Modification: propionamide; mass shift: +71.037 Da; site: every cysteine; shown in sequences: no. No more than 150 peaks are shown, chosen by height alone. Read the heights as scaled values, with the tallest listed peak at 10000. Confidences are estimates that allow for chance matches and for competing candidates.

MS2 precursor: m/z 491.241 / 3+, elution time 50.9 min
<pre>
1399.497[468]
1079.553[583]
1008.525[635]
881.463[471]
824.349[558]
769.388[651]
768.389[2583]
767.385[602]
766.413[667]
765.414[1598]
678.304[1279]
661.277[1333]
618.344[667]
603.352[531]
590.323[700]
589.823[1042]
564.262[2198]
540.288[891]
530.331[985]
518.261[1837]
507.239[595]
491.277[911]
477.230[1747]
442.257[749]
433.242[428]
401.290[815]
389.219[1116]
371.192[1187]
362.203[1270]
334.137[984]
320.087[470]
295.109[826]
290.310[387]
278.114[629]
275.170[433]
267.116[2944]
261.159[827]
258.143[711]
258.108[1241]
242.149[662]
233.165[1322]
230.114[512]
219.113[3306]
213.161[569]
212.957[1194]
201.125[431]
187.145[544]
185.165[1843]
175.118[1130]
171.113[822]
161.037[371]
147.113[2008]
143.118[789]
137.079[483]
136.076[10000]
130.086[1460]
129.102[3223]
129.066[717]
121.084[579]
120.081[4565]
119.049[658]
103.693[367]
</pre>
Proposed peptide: FLQEIYNSN(+0.98)SQK
Estimated confidence: 0.99
Alternative assignments: none
Mods: deamidation on N9
Monoisotopic mass: 1470.6991 Da
Share of listed intensity explained: 54%
Bond coverage: 9 of 11
From protein: Fibrinogen gamma chain (FGG, F1MGU7)
Position in protein: 133-144
Taxon: Bos taurus
Observed mass: 1470.701 Da
Residues whose order the peaks leave open: F1-L2, I5-Y6
Fragment ions: immonium F 120.081, immonium F 13C 121.084, y1-H2O 129.102, y1-NH3 130.086, immonium Y 136.076, immonium Y 13C 137.079, y1 147.113, y4-H2O^2+ 230.114, a2 233.165, LQ internal 242.149, QE internal 258.108, y2-NH3 258.143, b2 261.159, y2 275.170, YN internal 278.114, y3 362.203, LQE internal 371.192, b3 389.219, y4 477.230, b4 518.261, y5 564.262, y6-NH3 661.277, y6 678.304, y7-NH3 824.349

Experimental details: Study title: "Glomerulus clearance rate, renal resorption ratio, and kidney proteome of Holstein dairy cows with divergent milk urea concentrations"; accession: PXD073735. The biological source of the sample is Bos taurus. Recorded for this sample: strain: German Holstein; material: kidney cortex and medulla; medium: total mixed ration, 15% crude protein. The peptides result from digestion with trypsin. For these measurements the instrument was Q Exactive HF.